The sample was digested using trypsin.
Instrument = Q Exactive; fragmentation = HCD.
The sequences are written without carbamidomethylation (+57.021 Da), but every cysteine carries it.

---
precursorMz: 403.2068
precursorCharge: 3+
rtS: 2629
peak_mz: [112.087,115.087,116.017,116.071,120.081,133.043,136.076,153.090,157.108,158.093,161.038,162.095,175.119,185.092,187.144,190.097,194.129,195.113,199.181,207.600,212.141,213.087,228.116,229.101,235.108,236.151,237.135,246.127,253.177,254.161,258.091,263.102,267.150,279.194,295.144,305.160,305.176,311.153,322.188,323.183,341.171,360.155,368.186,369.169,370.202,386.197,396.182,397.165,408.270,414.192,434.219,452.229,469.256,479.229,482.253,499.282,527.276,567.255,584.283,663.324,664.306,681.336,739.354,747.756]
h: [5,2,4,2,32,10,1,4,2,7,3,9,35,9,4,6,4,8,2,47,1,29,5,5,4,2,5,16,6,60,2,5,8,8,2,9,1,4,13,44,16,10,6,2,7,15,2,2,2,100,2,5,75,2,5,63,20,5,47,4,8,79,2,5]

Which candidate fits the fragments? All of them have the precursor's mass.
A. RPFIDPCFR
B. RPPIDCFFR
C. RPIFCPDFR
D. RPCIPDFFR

Select D (RPCIPDFFR). Match counts for b and y ions: 3 for A, 5 for B, 4 for C and 11 for D.

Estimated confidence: secure, 99%
Marked peaks: 112.087 R-NH3 immonium, 120.081 F immonium, 133.043 C(cam) immonium, 157.108 y1-H2O+, 158.093 y1-NH3+, 175.119 y1+, 185.092 int. PD-CO, 207.600 b3++, 213.087 int. PD, 235.108 int. DF-CO, 236.151 b2-H2O+, 237.135 b2-NH3+, 254.161 b2+, 258.091 int. PC, 263.102 int. DF, 267.150 int. FF-CO, 295.144 int. FF, 305.160 y2-NH3+, 322.188 y2+, 341.171 y5++, 360.155 int. PDF, 386.197 a3+, 396.182 b3-H2O+, 397.165 b3-NH3+, 414.192 b3+, 452.229 y3-NH3+, 469.256 y3+, 499.282 a4+, 527.276 b4+, 567.255 y4-NH3+, 584.283 y4+, 663.324 y5-H2O+, 664.306 y5-NH3+, 681.336 y5+, 739.354 b6+